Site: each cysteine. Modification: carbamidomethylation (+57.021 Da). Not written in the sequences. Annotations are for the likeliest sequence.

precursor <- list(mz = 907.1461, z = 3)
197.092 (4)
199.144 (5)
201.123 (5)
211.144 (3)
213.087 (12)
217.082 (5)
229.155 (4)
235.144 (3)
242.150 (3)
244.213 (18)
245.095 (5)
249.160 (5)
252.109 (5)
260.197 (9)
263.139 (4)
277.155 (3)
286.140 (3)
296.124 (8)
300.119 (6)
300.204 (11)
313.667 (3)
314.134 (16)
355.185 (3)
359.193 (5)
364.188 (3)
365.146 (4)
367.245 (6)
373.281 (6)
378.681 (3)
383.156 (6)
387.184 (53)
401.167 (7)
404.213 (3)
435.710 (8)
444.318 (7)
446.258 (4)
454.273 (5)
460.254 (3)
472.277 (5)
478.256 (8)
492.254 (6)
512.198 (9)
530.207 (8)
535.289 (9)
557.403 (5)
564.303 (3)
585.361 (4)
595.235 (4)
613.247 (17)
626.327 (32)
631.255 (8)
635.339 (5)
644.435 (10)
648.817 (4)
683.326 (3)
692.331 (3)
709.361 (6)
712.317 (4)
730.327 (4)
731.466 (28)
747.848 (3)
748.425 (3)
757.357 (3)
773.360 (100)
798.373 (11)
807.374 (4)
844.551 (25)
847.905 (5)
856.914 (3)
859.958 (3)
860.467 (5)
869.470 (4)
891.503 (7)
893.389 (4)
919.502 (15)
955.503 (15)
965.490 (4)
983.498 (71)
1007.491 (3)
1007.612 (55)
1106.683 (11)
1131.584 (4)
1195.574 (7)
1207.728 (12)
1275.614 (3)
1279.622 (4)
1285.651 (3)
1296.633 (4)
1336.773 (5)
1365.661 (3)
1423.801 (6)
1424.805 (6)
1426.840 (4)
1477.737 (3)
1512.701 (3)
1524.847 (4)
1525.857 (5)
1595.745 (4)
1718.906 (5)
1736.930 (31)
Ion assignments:
201.12 → internal-IS
211.14 → internal-PI
213.09 → internal-PD
217.08 → internal-DT
235.14 → internal-VY-CO
245.10 → internal-M[Oxidation]P
249.16 → internal-YI-CO
260.20 → y2
263.14 → internal-VY
277.16 → internal-YI
296.12 → internal-PDT-H2O
313.67 → b6²⁺
314.13 → internal-PDT
359.19 → internal-SSLA
364.19 → internal-TVY
367.25 → b3
373.28 → y3
387.18 → b7²⁺
401.17 → internal-PDTS
435.71 → b8²⁺
444.32 → y4
454.27 → b4
492.25 → b9²⁺
530.21 → internal-PDTSE
557.40 → y5
626.33 → b6
631.26 → internal-PDTSET
644.44 → y6
648.82 → b12²⁺
683.33 → b13-H2O²⁺
692.33 → b13²⁺
709.36 → b7-CH4SO
731.47 → y7
747.85 → b14-H2O²⁺
773.36 → b7
798.37 → b15-H2O²⁺
807.37 → b15²⁺
844.55 → y8
847.91 → b16-H2O²⁺
856.91 → b16²⁺
859.96 → y16-H2O²⁺
860.47 → y16-H2O²⁺ iso1
919.50 → b9-CH4SO
955.50 → a9
965.49 → b9-H2O
983.50 → b9
1007.61 → y9
1106.68 → y10
1131.58 → b11-CH4SO
1195.57 → b11
1207.73 → y11
1296.63 → b12
1336.77 → y12
1423.80 → y13
1424.81 → y13 iso1
1512.70 → b14
1524.85 → y14
1525.86 → y14 iso1
1595.75 → b15-H2O
1736.93 → y16
Best match: RPISGDM[Oxidation]PLPDTSETVYISSLALLK - 99%
Modifications: oxidation on M7
Formula: C120H199N29O40S
Precursor error: +0.5 ppm
Protein: 26S proteasome non-ATPase regulatory subunit 14, putative (EHI_164750, C4M1W8)
Species: Entamoeba histolytica
Order taken from the database: R1-I3, G5-D6, P10-D11, L24-K25

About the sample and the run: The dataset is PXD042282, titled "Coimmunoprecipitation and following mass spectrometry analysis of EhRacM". Sample: Entamoeba histolytica HM-1:IMSS. Sample conditions: strain: HM-1:IMSS; material: trophozoites; genotype: empty vector (pEhEx-HA mock); treatment: DSP crosslinking; medium: BIS medium; extract: anti-HA co-immunoprecipitation eluate. For digestion, trypsin was used. The spectra were recorded on Orbitrap Fusion Lumos.